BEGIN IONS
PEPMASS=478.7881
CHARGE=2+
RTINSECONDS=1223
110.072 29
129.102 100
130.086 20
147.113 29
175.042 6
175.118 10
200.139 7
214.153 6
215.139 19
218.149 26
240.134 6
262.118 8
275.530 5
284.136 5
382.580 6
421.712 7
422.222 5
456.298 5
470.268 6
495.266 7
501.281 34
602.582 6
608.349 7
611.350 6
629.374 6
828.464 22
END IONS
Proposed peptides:
- KAQKPWAK (very strong)
PTMs: none
Intensity explained: 65%
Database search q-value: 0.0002
Order taken from the database: P5-W6
Interpreted peaks:
y1-H2O	129.102
y1-NH3	130.086
y1	147.113
b2	200.139
y2	218.149
b4	456.298
precursor-NH3^2	470.268
y4	501.281
y5	629.374
y7	828.464

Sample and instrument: In terms of species, the sample is from Homo sapiens. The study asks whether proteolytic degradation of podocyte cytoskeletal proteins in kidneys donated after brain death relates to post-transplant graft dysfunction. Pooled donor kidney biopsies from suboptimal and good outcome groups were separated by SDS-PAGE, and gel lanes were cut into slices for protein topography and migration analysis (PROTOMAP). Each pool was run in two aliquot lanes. Sample conditions: run type: fraction series; material: kidney cortex biopsy, pooled; fraction: gel slice 12. enzyme=trypsin. For these measurements the instrument was Q Exactive HF.